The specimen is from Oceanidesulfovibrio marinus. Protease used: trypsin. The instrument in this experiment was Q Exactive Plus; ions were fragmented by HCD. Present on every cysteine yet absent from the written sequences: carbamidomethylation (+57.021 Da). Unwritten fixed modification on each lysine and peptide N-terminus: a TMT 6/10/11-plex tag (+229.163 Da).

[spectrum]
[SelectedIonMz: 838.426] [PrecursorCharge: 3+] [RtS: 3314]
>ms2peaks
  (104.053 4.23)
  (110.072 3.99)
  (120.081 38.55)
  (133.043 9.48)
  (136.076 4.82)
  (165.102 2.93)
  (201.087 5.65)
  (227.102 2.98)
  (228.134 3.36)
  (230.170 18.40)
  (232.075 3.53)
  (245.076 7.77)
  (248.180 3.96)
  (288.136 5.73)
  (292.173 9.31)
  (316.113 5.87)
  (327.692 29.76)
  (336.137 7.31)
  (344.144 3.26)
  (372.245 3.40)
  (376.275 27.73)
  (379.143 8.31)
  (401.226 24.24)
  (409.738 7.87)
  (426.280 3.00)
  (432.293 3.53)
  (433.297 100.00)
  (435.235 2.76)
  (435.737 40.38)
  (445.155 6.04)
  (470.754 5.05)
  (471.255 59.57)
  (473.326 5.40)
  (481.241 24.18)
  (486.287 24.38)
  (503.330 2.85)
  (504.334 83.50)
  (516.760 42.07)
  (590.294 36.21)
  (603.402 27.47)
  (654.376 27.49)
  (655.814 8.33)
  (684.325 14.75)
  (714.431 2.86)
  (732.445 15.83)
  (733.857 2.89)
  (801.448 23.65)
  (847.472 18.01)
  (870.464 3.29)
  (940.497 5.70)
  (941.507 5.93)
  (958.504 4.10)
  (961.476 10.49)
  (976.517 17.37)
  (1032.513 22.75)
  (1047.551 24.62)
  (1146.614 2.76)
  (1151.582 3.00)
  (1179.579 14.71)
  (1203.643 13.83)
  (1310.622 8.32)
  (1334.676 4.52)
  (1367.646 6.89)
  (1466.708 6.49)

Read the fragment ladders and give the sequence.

The precursor, m/z 838.426 with charge state 3+, has neutral mass 2512.256 Da.

y series, C-terminal residue first, counted from water plus a proton (19.018):
y1 376.275: +357.257 = K(+229.16)
y2 433.297: +57.022 = G
y3 504.334: +71.037 = A
y4 603.402: +99.068 = V
y5 732.445: +129.043 = E
y6 847.472: +115.027 = D
y7 976.517: +129.045 = E
y8 1047.551: +71.034 = A
y9 1146.614: +99.063 = V
y10 1203.643: +57.029 = G
y11 1334.676: +131.033 = M
From the last y ion up to MH+: 1178.59 = unidentified residues

b ladder from the N-terminus, baseline proton = 1.007:
b2 372.245: +371.238 = tentatively A + A, after taking off the terminal +229.16
b3 486.287: +114.042 = N
b5 654.376: +168.089 = perhaps A + P (order unknown)
b6 801.448: +147.072 = F
b7 961.476: +160.028 = C(+57.02)
b8 1032.513: +71.037 = A
b9 1179.579: +147.066 = F
b10 1310.622: +131.043 = M
b11 1367.646: +57.024 = G
b12 1466.708: +99.062 = V

From these steps alone: (371.238 Da)N(168.089 Da)FCAFMGVAEDEVAGK.

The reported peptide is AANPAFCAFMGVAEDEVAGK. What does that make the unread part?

371.238 = [+229.1629]-AA (calculated 371.237)
168.089 = PA (calculated 168.090)
Calculated mass 2512.250 Da; observed 2512.256 Da.

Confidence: high
Peak annotations: Imm-M 104.053, Imm-F 120.081, Imm-C(cam) 133.043, int(AE) 201.087, int(GVA) 228.134, tag ion 230.170, int(CA) 232.075, int(ED) 245.076, int(MGV) 288.136, int(AED) 316.113, int(FMG) 336.137, int(DEV) 344.144, b_2 372.245, y_1 376.275, int(AFC) 379.143, y_2 433.297, int(AEDE) 445.155, b_3 486.287, y_3 504.334, y_4 603.402, b_5 654.376, y_5-H2O 714.431, y_5 732.445, b_6 801.448, y_6 847.472, y_7-H2O 958.504, b_7 961.476, y_7 976.517, b_8 1032.513, y_8 1047.551, y_9 1146.614, a_9 1151.582, b_9 1179.579, y_10 1203.643, b_10 1310.622, y_11 1334.676, b_11 1367.646, b_12 1466.708